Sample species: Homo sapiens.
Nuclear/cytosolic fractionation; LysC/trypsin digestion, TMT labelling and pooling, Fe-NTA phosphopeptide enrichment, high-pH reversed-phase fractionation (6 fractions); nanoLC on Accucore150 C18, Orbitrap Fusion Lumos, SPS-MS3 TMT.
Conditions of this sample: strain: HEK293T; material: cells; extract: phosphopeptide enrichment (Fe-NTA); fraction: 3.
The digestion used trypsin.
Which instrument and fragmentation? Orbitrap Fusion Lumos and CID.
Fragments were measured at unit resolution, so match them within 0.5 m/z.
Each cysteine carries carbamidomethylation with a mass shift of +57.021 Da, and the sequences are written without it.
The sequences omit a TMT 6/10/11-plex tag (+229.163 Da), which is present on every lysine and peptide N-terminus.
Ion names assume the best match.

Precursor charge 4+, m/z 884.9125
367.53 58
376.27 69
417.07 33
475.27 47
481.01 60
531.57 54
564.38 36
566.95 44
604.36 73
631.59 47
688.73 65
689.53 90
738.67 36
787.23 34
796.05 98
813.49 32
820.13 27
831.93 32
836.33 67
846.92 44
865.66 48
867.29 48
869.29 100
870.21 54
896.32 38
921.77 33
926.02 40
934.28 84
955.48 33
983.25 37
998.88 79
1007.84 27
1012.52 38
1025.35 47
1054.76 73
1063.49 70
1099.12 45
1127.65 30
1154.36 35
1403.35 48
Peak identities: 869.29: y12++, 934.28: y13++, 998.88: y14++, 1063.49: y15++, 376.27: y1, 836.33: b12++, 481.01: y5++, 531.57: y6++, 631.59: y8++, 1025.35: b7, 896.32: b6, 738.67: y10++, 1127.65: y16++
Interpretation: GDLS[Phospho]DVEEEEEEEM[Oxidation]DVDEATGAVKK
Assignment confidence: very strong
Modifications: phosphorylation on S4 and oxidation on M14 | Chemical formula: C135[13C]12H238N30[15N]3O62PS | Calculated mass: 3535.6257 Da | Share of listed intensity explained: 38% | Cleavages seen: 12 of 24 | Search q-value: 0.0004 | Protein's organism: Homo sapiens